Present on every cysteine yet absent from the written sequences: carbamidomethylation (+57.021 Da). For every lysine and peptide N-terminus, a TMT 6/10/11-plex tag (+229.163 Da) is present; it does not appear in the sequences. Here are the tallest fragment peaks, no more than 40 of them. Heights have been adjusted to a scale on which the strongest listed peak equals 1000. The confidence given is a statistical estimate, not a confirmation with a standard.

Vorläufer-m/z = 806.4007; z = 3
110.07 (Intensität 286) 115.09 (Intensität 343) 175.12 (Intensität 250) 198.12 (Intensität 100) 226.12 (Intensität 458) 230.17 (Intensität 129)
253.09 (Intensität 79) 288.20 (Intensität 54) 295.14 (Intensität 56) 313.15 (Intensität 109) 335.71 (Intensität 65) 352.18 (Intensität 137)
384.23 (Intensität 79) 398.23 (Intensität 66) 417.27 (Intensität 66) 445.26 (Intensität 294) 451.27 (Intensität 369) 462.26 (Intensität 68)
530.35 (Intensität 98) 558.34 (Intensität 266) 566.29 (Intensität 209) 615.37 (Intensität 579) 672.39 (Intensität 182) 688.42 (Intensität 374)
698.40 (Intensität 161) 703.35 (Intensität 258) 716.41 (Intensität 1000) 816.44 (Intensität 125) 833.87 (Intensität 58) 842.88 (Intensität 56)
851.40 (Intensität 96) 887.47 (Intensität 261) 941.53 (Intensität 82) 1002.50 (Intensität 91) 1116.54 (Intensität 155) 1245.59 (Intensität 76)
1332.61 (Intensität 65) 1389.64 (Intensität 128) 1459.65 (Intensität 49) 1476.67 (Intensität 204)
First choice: GGTLGTPQSGSENDALHDYLR
Estimated confidence: 0.99
Chemical formula: C99[13C]4H162N29[15N]O37 | Precursor error: -0.8 ppm | Explained intensity: 89% | Bond coverage: 17 of 20 | Protein match: C-type lectin domain family 3 member B (CLEC3B, A0A8C0N269) | Location: 102-122
Labelled peaks:
y(1) 175.12
y(2) 288.20
y(3) 451.27
y(4) 566.29
y(5) 703.35
y(5)++ 352.18
y(6) 816.44
y(7) 887.47
y(8) 1002.50
y(9) 1116.54
y(10) 1245.59
y(11) 1332.61
y(12) 1389.64
y(13) 1476.67
y(15)++ 851.40
b(3) 445.26
b(4) 558.34
b(5) 615.37
b(6) 716.41
b(8) 941.53
y(13)-NH3 1459.65
y(15)-NH3++ 842.88
b(6)-H2O 698.40
a(3) 417.27
a(4) 530.35
a(6) 688.42
int(PQ-CO) 198.12
int(PQ) 226.12
int(HD) 253.09
int(PQS-H2O) 295.14
int(PQS) 313.15
immonium H 110.07
tag ion 230.17

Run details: Sample from Canis lupus familiaris. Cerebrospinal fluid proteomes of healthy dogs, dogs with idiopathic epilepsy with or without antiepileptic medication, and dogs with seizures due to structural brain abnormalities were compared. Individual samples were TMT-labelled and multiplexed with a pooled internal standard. Conditions of this sample: material: cerebrospinal fluid. For digestion, trypsin was used. These spectra were measured on Q Exactive Plus.